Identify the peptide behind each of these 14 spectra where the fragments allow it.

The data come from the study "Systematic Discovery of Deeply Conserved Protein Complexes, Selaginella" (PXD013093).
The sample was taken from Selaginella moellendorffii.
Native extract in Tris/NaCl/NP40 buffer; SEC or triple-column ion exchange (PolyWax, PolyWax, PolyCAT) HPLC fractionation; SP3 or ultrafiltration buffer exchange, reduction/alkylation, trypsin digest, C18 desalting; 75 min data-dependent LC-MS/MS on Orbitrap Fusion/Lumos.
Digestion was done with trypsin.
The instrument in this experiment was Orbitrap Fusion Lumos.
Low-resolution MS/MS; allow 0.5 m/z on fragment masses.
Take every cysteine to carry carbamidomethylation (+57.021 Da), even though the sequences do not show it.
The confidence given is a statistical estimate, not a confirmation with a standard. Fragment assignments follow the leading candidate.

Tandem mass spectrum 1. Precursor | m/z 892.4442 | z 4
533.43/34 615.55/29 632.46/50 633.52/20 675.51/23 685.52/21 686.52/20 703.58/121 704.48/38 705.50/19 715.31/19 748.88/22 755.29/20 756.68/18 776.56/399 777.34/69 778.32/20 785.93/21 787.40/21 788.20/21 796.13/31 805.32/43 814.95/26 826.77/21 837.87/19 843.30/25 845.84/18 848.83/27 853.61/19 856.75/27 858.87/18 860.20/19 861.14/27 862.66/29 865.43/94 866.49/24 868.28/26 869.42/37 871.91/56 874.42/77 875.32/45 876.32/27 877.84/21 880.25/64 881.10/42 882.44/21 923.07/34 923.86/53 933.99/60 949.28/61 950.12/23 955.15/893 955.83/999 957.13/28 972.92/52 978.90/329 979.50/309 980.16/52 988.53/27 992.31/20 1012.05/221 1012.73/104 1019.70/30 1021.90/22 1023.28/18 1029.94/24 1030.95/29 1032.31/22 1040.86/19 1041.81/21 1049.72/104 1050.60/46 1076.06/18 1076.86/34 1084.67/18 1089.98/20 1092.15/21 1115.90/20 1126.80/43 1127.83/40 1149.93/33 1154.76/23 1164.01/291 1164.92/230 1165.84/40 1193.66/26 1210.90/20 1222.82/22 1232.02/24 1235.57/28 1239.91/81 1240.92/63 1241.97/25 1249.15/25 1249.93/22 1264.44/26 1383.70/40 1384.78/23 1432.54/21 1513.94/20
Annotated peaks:
- b5, 533.43
- b6, 632.46
- b6 13C, 633.52
- b7, 703.58
- b7 13C, 704.48
- y27^3+, 955.15
- y28^3+, 978.90
- b12, 1126.80
- y21^2+, 1164.01
- b13 or y23-H2O^2+, 1239.91
Candidates, best first:
#1 YGAQIVAPPGDGIPGIDVPLKDGDTWM(+15.99)LGEHAMK picked at isotope +2 (50%)
#2 YGAQIVAPPGDGIPGIDVPLKDGDTWMLGEHAM(+15.99)K picked at isotope +2 (30%)

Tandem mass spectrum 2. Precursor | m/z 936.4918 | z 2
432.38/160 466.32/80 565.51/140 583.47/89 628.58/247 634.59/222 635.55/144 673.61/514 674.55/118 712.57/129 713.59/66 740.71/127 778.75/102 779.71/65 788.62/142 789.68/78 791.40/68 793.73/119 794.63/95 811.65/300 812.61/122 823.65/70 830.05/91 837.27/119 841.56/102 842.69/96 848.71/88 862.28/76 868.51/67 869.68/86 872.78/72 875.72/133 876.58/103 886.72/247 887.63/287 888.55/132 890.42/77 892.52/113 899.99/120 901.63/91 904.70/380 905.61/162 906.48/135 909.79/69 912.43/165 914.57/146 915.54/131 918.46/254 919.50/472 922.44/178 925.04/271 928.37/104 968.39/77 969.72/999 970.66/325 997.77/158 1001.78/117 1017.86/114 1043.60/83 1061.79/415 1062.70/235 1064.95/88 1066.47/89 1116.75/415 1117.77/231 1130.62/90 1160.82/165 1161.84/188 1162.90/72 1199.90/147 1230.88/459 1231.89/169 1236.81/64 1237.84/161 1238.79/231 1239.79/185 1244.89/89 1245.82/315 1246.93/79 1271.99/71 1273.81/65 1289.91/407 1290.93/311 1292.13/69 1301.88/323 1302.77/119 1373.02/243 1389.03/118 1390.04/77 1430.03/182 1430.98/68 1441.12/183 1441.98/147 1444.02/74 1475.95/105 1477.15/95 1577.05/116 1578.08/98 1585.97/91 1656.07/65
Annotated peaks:
- y4, 432.38
- b5-H2O, 466.32
- b6-H2O, 565.51
- b6, 583.47
- y7, 673.61
- y7 13C, 674.55
- b7, 712.57
- b7 13C, 713.59
- y8, 788.62
- y8 13C, 789.68
- b8-H2O, 793.73
- b8, 811.65
- b8 13C, 812.61
- y9, 875.72
- b10, 997.77
- y11, 1061.79
- y11 13C, 1062.70
- y12, 1160.82
- b12, 1199.90
- b13-H2O, 1238.79
- b13-H2O 13C, 1239.79
- y13-H2O, 1271.99
- y13, 1289.91
- y13 13C, 1290.93
- y14, 1389.03
- y14 13C, 1390.04
- y15, 1475.95
- y16, 1577.05
- y16 13C, 1578.08
Candidates, best first:
#1 PVVTSVEVEGSDGAIGSIR (99%)
Mods: none | Calculated monoisotopic mass: 1870.9636 Da | Taxon: Selaginella moellendorffii

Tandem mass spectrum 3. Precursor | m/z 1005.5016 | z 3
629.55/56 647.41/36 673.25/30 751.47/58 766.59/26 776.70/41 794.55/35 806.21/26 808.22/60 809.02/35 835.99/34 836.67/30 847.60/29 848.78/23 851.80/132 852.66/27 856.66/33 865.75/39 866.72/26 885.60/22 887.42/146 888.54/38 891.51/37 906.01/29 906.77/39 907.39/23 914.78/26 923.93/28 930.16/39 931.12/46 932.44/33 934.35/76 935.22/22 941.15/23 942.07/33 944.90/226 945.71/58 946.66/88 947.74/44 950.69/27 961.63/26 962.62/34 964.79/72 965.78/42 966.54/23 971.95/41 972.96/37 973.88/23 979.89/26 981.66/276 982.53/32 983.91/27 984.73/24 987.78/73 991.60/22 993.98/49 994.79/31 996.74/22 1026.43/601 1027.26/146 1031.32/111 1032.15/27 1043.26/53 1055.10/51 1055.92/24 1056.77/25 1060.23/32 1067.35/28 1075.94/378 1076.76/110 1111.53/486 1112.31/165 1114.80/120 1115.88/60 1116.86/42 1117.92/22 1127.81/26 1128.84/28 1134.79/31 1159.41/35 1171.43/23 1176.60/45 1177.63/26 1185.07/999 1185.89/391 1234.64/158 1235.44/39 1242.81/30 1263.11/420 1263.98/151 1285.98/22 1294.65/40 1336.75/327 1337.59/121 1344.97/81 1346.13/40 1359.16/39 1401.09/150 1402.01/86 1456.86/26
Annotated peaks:
- b6, 647.41
- b7, 794.55
- y15^2+, 851.80
- y16^2+, 887.42
- y17^2+, 944.90
- y18^2+, 1026.43
- y19^2+, 1075.94
- y20^2+, 1111.53
- y21^2+, 1185.07
- y23^2+, 1263.11
- y12, 1344.97
- y12 13C, 1346.13
- y25^2+, 1401.09
Candidates, best first:
#1 LTEFGVFAVYDASNRPIW(+31.99)TSTAQPSPK (25%)

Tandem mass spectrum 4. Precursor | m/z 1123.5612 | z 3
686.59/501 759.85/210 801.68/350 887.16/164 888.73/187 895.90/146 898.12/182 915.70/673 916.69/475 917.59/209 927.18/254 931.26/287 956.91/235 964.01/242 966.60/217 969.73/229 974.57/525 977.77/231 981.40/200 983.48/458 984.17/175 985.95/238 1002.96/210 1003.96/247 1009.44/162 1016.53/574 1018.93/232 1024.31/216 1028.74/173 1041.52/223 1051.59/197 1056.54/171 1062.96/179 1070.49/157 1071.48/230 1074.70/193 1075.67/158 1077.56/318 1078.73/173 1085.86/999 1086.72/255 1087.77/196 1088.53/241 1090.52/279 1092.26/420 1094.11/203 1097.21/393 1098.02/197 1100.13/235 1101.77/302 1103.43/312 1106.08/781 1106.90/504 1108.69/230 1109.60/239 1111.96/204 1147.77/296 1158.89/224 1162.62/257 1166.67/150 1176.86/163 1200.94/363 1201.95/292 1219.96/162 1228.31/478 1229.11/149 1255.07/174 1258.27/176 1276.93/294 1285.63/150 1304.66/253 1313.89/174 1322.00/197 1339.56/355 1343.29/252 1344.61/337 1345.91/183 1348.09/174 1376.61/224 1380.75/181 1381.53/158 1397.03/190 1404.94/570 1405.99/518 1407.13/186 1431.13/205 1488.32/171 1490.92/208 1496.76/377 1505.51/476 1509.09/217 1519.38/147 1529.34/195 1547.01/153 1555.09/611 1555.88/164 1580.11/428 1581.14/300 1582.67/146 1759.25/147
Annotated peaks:
- y6, 686.59
- y7, 801.68
- y17^2+, 895.90
- y8, 915.70
- y8 13C, 916.69
- y18^2+, 931.26
- b18^2+, 983.48
- y9, 1028.74
- y10, 1085.86
- y10 13C, 1086.72
- y11, 1200.94
- y11 13C, 1201.95
- y13, 1404.94
- y13 13C, 1405.99
- y26^2+, 1431.13
- b14, 1580.11
- b14 13C, 1581.14
Candidates, best first:
#1 GPIQLTW(+3.99)NFNYGLAGSQLGFDGINDPDIVSR (35%)

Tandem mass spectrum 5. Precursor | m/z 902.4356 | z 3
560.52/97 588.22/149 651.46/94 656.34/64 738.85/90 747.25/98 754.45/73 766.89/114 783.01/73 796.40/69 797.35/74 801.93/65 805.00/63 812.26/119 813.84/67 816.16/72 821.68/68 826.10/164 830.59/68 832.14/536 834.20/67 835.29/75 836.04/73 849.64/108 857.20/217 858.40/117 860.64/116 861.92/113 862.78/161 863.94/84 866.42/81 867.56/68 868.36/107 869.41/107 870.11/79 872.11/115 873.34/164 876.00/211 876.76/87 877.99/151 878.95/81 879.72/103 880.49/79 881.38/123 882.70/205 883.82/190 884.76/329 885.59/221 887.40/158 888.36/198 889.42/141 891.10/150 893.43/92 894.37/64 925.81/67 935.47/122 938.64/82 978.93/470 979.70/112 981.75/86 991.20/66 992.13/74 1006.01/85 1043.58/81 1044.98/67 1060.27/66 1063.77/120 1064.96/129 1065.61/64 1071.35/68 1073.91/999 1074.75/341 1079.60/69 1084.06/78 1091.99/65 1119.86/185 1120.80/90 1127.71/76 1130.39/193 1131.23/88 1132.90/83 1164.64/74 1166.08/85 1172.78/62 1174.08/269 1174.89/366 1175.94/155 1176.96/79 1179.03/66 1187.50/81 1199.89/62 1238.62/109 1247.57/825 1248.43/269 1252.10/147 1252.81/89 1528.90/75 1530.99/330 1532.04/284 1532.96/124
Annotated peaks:
- b5 or y9^2+, 560.52
- y5, 651.46
- y12^2+, 738.85
- y13^2+, 796.40
- y20^3+, 832.14
- y14^2+, 877.99
- y7, 893.43
- y7 13C, 894.37
- y16^2+, 978.93
- y17^2+, 1073.91
- y18^2+, 1130.39
- y10, 1247.57
- y10 13C, 1248.43
Candidates, best first:
#1 VLFSIW(+3.99)SNYDTQKPEEIPEDYK (40%)

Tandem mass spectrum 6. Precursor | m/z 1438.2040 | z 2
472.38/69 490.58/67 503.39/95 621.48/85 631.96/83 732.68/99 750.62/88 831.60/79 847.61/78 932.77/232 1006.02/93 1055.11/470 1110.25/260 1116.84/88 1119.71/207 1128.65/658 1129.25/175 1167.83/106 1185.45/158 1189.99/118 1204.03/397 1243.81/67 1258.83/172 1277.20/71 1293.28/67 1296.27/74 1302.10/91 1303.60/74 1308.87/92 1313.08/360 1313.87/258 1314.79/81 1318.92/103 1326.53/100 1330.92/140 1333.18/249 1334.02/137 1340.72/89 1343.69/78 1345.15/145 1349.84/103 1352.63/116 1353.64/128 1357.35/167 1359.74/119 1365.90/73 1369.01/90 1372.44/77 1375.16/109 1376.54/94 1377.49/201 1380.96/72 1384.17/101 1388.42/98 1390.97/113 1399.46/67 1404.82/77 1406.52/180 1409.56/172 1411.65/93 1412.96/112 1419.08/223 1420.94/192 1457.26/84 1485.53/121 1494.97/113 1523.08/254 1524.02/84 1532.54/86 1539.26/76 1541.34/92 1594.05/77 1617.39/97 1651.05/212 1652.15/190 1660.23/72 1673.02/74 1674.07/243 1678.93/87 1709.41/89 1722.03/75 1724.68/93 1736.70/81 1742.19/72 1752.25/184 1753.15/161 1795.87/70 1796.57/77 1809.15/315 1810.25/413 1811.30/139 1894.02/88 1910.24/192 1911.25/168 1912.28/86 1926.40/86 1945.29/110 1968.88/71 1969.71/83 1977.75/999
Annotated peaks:
- b5-H2O, 490.58
- y5, 503.39
- b6, 621.48
- b7-H2O, 750.62
- y8, 831.60
- b8-H2O, 847.61
- y9, 932.77
- y11, 1116.84
- y12, 1204.03
- y25^2+, 1302.10
- y26^2+, 1352.63
- y14, 1523.08
- y14 13C, 1524.02
- y15, 1594.05
- y16, 1651.05
- y16 13C, 1652.15
- b16, 1673.02
- b17-H2O, 1742.19
- y17, 1752.25
- y17 13C, 1753.15
- y18, 1809.15
- y18 13C, 1810.25
- y19, 1910.24
- y19 13C, 1911.25
Candidates, best first:
#1 TATSFIFPTTGTGAW(+3.99)ESALTNTLSPGDK (85%)
Mods: oxidation to kynurenine on W15 | Calculated monoisotopic mass: 2874.3923 Da

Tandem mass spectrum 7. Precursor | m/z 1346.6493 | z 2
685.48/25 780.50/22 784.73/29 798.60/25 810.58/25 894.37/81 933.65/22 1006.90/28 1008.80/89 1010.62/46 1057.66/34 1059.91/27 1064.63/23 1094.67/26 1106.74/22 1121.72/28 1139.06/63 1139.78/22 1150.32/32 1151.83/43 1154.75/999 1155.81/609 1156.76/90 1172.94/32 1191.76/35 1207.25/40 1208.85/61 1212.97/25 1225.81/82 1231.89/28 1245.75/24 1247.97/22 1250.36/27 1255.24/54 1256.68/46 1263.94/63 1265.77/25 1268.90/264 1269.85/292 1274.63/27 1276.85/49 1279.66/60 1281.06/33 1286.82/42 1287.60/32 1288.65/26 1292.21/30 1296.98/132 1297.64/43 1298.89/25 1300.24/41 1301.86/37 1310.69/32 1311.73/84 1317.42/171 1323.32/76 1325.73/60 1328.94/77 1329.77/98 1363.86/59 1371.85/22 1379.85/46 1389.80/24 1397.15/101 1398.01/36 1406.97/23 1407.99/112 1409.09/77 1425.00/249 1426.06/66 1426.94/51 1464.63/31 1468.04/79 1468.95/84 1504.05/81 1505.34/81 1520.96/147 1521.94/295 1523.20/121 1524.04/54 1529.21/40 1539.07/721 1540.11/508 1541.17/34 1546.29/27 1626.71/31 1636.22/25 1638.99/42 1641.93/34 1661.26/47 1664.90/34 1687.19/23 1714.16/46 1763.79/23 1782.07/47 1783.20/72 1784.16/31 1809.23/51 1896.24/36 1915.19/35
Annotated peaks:
- b7, 685.48
- b8-H2O, 780.50
- b8, 798.60
- b10-NH3, 1008.80
- y9, 1057.66
- b11-H2O, 1094.67
- y10, 1154.75
- y10 13C, 1155.81
- b12-NH3, 1208.85
- b12, 1225.81
- y11, 1268.90
- b13, 1296.98
- y12, 1397.15
- y12 13C, 1398.01
- b14-H2O, 1406.97
- b14-NH3, 1407.99
- b14-NH3 13C, 1409.09
- b14, 1425.00
- b14 13C, 1426.06
- y13, 1468.04
- y13 13C, 1468.95
- b15-H2O, 1520.96
- b15-NH3, 1521.94
- b15, 1539.07
- b15 13C, 1540.11
- b16, 1636.22
- y16, 1782.07
Candidates, best first:
#1 TDPDAANLINSLAQNPPTFLSM(+15.99)FAQ (90%)
Mods: oxidation on M22 | Calculated monoisotopic mass: 2691.2850 Da | Taxon: Selaginella moellendorffii

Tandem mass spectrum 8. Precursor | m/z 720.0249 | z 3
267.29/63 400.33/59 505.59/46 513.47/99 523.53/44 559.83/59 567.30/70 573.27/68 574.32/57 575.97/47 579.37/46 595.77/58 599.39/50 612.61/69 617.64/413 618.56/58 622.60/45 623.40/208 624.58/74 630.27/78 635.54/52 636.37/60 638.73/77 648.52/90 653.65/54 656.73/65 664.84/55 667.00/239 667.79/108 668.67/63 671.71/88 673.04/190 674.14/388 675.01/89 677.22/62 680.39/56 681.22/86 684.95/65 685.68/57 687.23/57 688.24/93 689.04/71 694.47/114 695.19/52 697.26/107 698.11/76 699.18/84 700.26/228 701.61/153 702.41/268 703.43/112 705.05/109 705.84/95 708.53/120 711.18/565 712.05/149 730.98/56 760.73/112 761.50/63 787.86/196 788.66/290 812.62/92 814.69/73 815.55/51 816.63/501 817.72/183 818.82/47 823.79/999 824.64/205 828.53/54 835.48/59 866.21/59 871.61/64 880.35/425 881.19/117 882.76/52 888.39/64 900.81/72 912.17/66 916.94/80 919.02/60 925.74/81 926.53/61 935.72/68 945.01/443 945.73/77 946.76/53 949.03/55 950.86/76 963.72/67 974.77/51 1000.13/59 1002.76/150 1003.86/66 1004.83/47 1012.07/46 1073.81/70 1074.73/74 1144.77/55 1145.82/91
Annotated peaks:
- b4, 400.33
- b5 or y4, 513.47
- y10^2+, 559.83
- y11^2+ or b12^2+, 617.64
- y12^2+, 674.14
- y6, 697.26
- b7, 699.18
- y14^2+, 787.86
- y15^2+ or b16^2+, 823.79
- y16^2+, 880.35
Candidates, best first:
#1 AAQEIADIIN(+0.98)GHINPSKDNH (80%)

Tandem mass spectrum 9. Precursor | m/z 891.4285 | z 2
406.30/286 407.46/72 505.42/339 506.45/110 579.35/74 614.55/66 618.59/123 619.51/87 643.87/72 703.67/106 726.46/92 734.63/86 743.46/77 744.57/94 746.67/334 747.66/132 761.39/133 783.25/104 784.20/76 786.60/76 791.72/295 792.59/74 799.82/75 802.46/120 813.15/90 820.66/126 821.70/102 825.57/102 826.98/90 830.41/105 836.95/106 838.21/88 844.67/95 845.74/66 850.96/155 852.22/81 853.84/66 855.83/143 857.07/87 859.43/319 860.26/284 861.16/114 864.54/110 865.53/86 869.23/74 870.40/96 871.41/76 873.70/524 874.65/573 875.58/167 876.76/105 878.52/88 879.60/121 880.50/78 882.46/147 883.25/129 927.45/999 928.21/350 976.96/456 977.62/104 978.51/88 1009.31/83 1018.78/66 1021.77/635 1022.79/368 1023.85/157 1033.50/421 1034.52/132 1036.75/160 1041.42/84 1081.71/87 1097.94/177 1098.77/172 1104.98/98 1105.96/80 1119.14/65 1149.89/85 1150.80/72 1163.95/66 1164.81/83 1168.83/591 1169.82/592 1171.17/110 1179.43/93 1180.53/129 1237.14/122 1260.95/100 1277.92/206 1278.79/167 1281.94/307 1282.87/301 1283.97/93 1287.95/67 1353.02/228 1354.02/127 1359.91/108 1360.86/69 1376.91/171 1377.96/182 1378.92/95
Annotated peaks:
- y4, 406.30
- y4 13C, 407.46
- y5, 505.42
- y5 13C, 506.45
- b6, 614.55
- y6, 618.59
- y13^2+, 734.63
- b7-H2O, 743.46
- b7-NH3, 744.57
- y7, 746.67
- y7 13C, 747.66
- b7, 761.39
- y14^2+, 791.72
- y8, 874.65
- y8 13C, 875.58
- b9-H2O, 1018.78
- y9, 1021.77
- y9 13C, 1022.79
- b9, 1036.75
- b10, 1164.81
- y10, 1168.83
- b11, 1277.92
- b11 13C, 1278.79
- y11, 1281.94
- y11 13C, 1282.87
- y12, 1353.02
- y12 13C, 1354.02
- b12-NH3, 1359.91
- b12-NH3 13C, 1360.86
- b12, 1376.91
- b12 13C, 1377.96
Candidates, best first:
#1 AENN(+0.98)ALM(+15.99)FQQIVSGSR (65%)
#2 AEN(+0.98)NALM(+15.99)FQQIVSGSR (30%)
Taxon: Selaginella moellendorffii

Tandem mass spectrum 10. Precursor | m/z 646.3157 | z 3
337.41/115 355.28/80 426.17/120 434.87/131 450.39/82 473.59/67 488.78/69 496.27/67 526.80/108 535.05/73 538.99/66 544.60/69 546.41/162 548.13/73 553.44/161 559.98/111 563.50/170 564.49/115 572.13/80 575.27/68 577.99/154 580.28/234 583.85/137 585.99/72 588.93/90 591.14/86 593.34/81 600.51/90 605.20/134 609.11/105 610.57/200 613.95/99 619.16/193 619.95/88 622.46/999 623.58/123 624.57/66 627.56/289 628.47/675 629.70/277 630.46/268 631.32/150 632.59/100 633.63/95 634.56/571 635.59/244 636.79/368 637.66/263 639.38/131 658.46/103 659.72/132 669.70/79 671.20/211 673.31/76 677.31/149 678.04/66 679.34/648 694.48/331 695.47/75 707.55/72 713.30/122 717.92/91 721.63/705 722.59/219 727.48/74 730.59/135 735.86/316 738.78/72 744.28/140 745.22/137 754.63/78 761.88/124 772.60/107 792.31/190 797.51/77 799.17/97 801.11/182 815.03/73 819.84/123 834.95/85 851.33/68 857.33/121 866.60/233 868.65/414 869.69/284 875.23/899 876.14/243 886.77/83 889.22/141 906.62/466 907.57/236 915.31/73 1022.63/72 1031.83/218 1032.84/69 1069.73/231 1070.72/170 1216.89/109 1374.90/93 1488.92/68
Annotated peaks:
- y2, 337.41
- y3, 450.39
- y4, 563.50
- b5, 580.28
- b10^2+, 609.11
- y10^2+, 622.46
- y5, 634.56
- y5 13C, 635.59
- b6, 694.48
- b6 13C, 695.47
- y6, 721.63
- y6 13C, 722.59
- b14^2+, 801.11
- y7, 868.65
- y7 13C, 869.69
- y14^2+, 875.23
- b8, 906.62
- b8 13C, 907.57
- y8, 1031.83
- y8 13C, 1032.84
- b9, 1069.73
- b9 13C, 1070.72
- b12, 1374.90
Candidates, best first:
#1 TSYDLNPDYFSALLW(+3.99)K (90%)
Mods: oxidation to kynurenine on W15 | Calculated monoisotopic mass: 1935.9254 Da | Taxon: Selaginella moellendorffii

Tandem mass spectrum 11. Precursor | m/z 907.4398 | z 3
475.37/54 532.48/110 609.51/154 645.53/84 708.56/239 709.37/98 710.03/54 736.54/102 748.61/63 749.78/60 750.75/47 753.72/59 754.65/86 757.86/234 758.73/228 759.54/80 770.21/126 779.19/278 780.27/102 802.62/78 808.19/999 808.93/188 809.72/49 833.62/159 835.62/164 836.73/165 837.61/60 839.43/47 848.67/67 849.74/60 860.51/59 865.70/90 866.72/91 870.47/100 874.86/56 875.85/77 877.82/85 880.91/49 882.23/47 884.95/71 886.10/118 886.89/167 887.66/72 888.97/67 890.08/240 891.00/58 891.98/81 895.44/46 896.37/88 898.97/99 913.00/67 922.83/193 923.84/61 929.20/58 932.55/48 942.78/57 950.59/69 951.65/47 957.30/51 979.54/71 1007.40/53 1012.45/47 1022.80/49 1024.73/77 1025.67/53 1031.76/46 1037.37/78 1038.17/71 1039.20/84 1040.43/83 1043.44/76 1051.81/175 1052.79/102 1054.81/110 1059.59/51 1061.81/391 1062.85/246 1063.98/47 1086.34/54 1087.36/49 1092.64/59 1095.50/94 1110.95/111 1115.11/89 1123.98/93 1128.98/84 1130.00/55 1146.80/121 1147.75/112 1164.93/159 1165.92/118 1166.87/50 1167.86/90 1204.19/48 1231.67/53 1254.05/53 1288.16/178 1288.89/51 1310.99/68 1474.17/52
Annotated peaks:
- y5, 532.48
- y6, 645.53
- y7, 808.93
- b8, 833.62
- y8, 865.70
- y9, 922.83
- y9 13C, 923.84
- y10, 1051.81
- y10 13C, 1052.79
- y21^2+, 1095.50
- y11-H2O, 1146.80
- y11, 1164.93
- y11 13C, 1165.92
Candidates, best first:
#1 LTSLDESSMTIGTSMIEGGYLGSQLK picked at isotope +2 (85%)
Mods: none | Calculated monoisotopic mass: 2717.3139 Da | Taxon: Selaginella moellendorffii

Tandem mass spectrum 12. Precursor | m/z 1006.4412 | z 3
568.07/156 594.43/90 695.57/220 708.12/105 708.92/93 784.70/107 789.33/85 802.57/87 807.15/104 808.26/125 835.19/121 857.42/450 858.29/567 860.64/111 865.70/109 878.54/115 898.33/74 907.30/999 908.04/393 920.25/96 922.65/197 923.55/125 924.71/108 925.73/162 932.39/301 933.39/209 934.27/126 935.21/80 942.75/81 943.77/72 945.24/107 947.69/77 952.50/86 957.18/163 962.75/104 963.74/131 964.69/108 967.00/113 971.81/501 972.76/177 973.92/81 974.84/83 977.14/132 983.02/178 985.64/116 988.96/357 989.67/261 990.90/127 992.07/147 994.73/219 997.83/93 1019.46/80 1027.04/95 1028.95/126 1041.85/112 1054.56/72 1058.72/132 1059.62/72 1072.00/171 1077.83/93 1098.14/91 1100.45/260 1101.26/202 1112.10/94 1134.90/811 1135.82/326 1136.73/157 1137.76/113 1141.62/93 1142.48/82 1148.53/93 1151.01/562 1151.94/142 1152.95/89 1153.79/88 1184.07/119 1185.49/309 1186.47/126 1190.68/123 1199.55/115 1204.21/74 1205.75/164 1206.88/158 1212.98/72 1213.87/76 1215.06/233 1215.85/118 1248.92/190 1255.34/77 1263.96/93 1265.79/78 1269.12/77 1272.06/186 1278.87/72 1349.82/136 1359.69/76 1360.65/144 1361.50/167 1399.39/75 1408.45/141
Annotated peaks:
- y6, 594.43
- y7, 695.57
- y15^2+, 784.70
- b8-NH3, 802.57
- y16^2+, 835.19
- y9, 865.70
- y17^2+, 878.54
- y18-H2O^2+, 898.33
- y18^2+, 907.30
- y10, 922.65
- y10 13C, 923.55
- b18^2+, 942.75
- b10, 963.74
- y19^2+, 971.81
- b11-H2O, 1058.72
- y22^2+, 1100.45
- y12, 1134.90
- y12 13C, 1135.82
- y23^2+, 1151.01
- b12, 1205.75
- b24^2+, 1212.98
- y13, 1248.92
- y26^2+, 1272.06
- b14, 1349.82
Candidates, best first:
#1 DSSWNGATGSIEGSTTW(+31.99)NPDGGLTFDGAGK (85%)
Mods: dioxidation on W17 | Calculated monoisotopic mass: 3016.2959 Da

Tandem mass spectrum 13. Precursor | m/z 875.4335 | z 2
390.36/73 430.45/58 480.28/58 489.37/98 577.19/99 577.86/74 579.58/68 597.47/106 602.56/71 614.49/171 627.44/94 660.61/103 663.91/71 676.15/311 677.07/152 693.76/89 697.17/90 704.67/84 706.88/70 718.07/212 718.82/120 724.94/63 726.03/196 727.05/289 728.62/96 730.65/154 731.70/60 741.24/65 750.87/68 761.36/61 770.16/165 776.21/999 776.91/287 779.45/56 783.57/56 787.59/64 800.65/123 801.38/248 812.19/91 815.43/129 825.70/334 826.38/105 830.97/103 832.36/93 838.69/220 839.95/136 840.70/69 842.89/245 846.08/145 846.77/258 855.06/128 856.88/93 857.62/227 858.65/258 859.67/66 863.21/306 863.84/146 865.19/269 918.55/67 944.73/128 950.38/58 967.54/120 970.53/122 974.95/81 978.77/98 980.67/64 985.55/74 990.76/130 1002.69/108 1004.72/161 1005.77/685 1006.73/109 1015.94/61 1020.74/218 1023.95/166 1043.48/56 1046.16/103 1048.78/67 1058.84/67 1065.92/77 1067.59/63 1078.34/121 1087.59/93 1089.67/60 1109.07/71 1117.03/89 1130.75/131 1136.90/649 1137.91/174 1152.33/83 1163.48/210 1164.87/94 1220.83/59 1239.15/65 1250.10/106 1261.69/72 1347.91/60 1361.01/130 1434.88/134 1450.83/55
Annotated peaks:
- y4, 390.36
- b4, 430.45
- y5, 489.37
- b6-NH3, 597.47
- y6, 602.56
- b6, 614.49
- y13^2+, 718.07
- y7, 730.65
- y7 13C, 731.70
- y8-H2O, 840.70
- y8, 858.65
- y8 13C, 859.67
- b9-H2O, 1002.69
- y9, 1005.77
- y9 13C, 1006.73
- b9, 1020.74
- b10-H2O, 1130.75
- y10, 1136.90
- y10 13C, 1137.91
- b11, 1261.69
- y13, 1434.88
Candidates, best first:
#1 AEN(+0.98)NALMFQQIVSGAR (60%)
#2 AENN(+0.98)ALMFQQIVSGAR (35%)
Taxon: Selaginella moellendorffii

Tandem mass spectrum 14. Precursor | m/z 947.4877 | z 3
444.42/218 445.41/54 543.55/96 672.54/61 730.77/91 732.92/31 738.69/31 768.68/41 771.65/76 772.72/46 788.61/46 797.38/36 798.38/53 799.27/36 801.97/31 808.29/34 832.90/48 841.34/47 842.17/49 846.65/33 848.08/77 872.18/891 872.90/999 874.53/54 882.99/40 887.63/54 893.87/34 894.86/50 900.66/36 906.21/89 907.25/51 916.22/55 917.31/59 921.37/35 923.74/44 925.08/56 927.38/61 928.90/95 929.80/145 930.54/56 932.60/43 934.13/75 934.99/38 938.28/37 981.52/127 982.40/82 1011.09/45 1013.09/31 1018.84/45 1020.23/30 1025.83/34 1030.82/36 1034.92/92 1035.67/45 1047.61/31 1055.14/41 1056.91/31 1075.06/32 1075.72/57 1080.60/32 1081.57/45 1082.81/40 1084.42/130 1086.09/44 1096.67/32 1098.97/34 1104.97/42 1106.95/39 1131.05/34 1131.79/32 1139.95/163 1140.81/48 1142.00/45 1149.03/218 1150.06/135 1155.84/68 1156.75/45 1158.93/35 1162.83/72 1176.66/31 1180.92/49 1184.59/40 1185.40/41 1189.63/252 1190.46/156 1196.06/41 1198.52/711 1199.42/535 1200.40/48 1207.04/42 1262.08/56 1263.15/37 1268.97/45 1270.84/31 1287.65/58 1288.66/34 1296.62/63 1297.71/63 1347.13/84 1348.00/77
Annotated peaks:
- y4, 444.42
- y4 13C, 445.41
- y5, 543.55
- y6, 672.54
- y7, 771.65
- y7 13C, 772.72
- y8, 900.66
- b17^2+, 906.21
- b19^2+, 1034.92
- b20^2+, 1084.42
- b21^2+, 1149.03
- b22-H2O^2+, 1189.63
- b22^2+, 1198.52
- b25^2+, 1347.13
Candidates, best first:
#1 LN(+0.98)LHGIVSVESATMVEEEEVEVPVTK picked at isotope +1 (40%)